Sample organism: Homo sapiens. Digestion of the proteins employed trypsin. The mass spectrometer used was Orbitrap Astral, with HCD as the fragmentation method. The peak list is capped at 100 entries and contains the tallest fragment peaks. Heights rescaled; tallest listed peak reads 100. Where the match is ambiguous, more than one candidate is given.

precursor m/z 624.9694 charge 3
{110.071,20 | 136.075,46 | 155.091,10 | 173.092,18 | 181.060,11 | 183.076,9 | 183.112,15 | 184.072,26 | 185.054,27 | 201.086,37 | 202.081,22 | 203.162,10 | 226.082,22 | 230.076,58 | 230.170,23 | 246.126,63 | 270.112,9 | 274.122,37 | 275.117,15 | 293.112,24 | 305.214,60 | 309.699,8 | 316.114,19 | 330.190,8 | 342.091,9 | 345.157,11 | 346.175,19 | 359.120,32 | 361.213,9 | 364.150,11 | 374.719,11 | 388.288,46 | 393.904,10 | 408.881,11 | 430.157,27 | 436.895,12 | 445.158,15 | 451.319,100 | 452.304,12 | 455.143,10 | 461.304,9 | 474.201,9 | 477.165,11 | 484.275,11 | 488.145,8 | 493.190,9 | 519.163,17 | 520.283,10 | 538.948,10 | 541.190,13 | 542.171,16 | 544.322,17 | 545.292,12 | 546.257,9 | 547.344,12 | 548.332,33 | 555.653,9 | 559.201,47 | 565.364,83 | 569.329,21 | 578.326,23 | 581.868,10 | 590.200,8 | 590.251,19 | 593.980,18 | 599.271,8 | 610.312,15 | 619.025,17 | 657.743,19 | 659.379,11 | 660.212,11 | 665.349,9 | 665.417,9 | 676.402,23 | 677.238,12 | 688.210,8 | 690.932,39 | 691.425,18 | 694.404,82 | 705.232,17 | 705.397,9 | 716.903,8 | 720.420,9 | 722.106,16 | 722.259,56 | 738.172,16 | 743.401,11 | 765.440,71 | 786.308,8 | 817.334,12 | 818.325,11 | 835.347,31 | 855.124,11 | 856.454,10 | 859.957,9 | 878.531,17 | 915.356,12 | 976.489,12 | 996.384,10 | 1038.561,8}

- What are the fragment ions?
  y1 (451.319), y2 (565.364), y3 (694.404), y4 (765.440), y5 (878.531), y6 (1038.561), b2 (230.076), b3 (359.120), b4 (430.157), b5 (559.201), b6 (722.259), b7 (835.347), y2-NH3 (548.332), y3-H2O (676.402), y4-NH3++ (374.719), b3-NH3 (342.091), b5-H2O (541.190), b5-NH3 (542.171), b6-NH3 (705.232), b7-H2O (817.334), b7-NH3 (818.325), a2 (202.081), internal-EA-CO (173.092), internal-EA-H2O (183.076), internal-EA (201.086), internal-IC[+57.0215]-CO (246.126), internal-IC[+57.0215] (274.122), internal-EY (293.112), internal-DEA (316.114), internal-C[+57.0215]IA (345.157), internal-AEY (364.150), internal-DEAE (445.158), internal-C[+57.0215]IAE (474.201), internal-EAEY (493.190), imm(Y) (136.075), cleaved tag (305.214)

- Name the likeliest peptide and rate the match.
  NDEAEYIC[+57.0215]IAENK[+304.2071], probability 0.99

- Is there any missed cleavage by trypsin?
  There are none.

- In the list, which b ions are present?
  b2, b3, b4, b5, b6 and b7.